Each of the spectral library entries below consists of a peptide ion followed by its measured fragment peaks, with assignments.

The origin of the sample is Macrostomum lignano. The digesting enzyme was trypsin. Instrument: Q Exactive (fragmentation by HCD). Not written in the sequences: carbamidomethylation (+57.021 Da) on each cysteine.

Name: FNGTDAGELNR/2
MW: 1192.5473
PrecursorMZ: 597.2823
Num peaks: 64
101.07 3
102.06 2 Imm-E
103.02 2
103.05 3
104.11 5
110.07 7
120.08 100 Imm-F
122.08 5
129.10 9
130.09 2
131.08 2 internal GT-28
134.99 8
136.08 3
143.12 2
147.11 3
158.09 2 y1-17
159.08 5 internal GT
165.10 6
172.07 3 internal NG
175.09 3
175.12 15 y1
177.00 2
184.07 7
187.07 7 internal DA
209.03 2
210.03 3
217.10 22
225.03 3
234.12 5 a2
245.09 13 b2-17
255.11 2
256.09 3
258.11 7 internal AGE
262.12 17 b2
272.14 4 y2-17
289.16 6 y2
301.13 2 b3-18
302.11 3 b3-17
319.14 5 b3
325.12 3
353.11 3
357.16 4
375.17 5
385.15 5
385.22 2 y3-17
402.25 11 y3
457.72 2 y9-18^2+
482.17 2
497.22 2
500.18 2
531.29 4 y4
579.76 2
588.31 30 y5
620.30 4
659.35 35 y6
757.35 2 y7-17
774.37 28 y7
806.40 5
875.42 8 y8
914.43 3 y9-18
932.44 32 y9
1011.45 4
1029.46 3 y10-17
1046.49 5 y10
Match confidence: 99%

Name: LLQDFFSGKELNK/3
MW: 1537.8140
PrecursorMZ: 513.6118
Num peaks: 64
101.07 5 Imm-Q
102.06 3 Imm-E
103.05 5
110.07 26
120.08 100 Imm-F
123.34 3
129.10 34 y1-18
130.07 6
130.09 9 y1-17
131.12 10
136.08 6
141.10 5
147.11 10 y1
155.08 3
159.09 13
175.12 5
181.06 5
183.15 5
186.12 5
199.07 3
199.18 48 a2
203.12 3
207.10 4
207.11 46
209.37 77
215.14 3
218.15 5
226.08 6
226.12 5
227.07 3
227.18 7 b2
230.16 3
234.12 4
235.11 25
242.15 6
244.09 12
253.09 4
253.17 4
261.16 10 y2
263.10 4
290.17 5
304.29 5
328.17 3
347.19 5
357.18 4 internal LQD
374.24 7 y3
388.22 4 y7^2+
391.16 6 internal QDF
407.70 4
457.23 3
460.27 5
461.75 3 y8^2+
535.29 3 y9^2+
561.32 7
562.31 3
579.33 4
660.35 4
677.34 4
688.39 4 y6
692.36 4
775.43 10 y7
791.43 5
814.39 4
922.50 3 y8
Match confidence: 99%

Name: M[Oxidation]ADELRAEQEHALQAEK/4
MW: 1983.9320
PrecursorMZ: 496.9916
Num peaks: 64
101.07 16 Imm-Q
102.06 33 Imm-E
103.02 7
104.05 11 Imm-M
104.07 23
104.11 29
110.07 68 Imm-H
120.08 35
122.08 29
127.09 14
129.10 100 y1-18
130.09 40 y1-17
134.08 11
134.99 19
136.08 38
147.11 41 y1
155.08 7 b2-64
157.10 8
167.02 52
175.12 15
177.00 19
184.07 36
185.09 9
191.09 9 a2
197.13 11
215.14 7
225.03 12
232.14 7
240.13 9
242.15 8
244.17 7
258.14 12 y2-18
273.03 10
275.21 9
276.16 7 y2
347.19 12 y3
388.29 8
398.72 9 y7^2+
412.20 15
421.53 21
424.72 25
445.21 13
458.22 7 y4-17
462.23 23
464.23 15
472.24 10
475.25 8 y4
480.99 14 precursor-64^4+
481.24 14 precursor-64^4+ 13C
487.26 8
508.27 8 y13^3+
525.59 10
563.26 15
577.31 11
588.33 8 y5
590.27 8
595.27 11 b10^2+
616.63 8
630.78 7
631.79 10
659.37 18 y6
664.35 22
751.38 28
1052.47 7
Match confidence: 99%